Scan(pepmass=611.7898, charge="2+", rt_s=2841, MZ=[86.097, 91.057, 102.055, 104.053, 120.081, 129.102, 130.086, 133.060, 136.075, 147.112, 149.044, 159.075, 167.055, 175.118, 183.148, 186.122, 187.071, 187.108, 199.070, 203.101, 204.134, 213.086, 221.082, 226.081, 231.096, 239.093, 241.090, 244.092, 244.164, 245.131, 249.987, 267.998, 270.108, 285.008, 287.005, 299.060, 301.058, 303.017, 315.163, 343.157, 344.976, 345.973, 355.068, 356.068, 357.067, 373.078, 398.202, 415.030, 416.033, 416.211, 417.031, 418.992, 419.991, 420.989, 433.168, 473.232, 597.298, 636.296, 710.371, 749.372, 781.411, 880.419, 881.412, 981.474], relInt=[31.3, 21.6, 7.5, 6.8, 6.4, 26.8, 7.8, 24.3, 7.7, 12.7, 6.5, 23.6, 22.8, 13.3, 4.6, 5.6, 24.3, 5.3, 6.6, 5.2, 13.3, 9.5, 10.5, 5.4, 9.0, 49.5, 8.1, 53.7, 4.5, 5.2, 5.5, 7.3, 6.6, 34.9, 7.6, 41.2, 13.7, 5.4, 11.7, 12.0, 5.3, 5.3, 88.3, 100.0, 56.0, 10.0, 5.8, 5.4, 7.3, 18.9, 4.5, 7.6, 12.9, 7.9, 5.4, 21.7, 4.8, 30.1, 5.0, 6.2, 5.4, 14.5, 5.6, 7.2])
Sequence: DAGVMIYGPDGK (prob. 0.99)
Mods: none; Molecular formula: C53H83N13O18S; Backbone bonds with an ion: 9 of 11; Protein: Lipoprotein (NITMOv2_1899, A0A0K2GBS1); Protein's organism: Nitrospira moscoviensis; Precursor neutral mass: 1221.565 Da; Order not fixed by the main ion series: D1-A2, P9-D10
Fragment annotation:
86.10	immonium L/I
104.05	immonium M
129.10	y1-H2O+
130.09	y1-NH3+
136.08	immonium Y
147.11	y1+
159.08	a2+
186.12	y2-H2O+
187.07	b2+
187.11	y2-NH3+
204.13	y2+
226.08	b3-H2O+
244.09	b3+
270.11	int. GPD
315.16	a4+
343.16	b4+
398.20	y4-H2O+
416.21	y4+
433.17	int. YGPD
473.23	y5+
636.30	y6+
749.37	y7+
880.42	y8+

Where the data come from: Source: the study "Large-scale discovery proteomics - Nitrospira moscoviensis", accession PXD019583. Source species: Nitrospira moscoviensis. Conditions of this sample: run type: fraction series; strain: M-1; genome: NZ_CP011801.1; material: cells; medium: NOB mineral salts medium with nitrite; setting: membrane bioreactor, steady state; extract: soluble protein fraction, high pH reversed-phase fractionated; fraction: high pH fraction 2. The digestion used trypsin. Acquired on Q Exactive.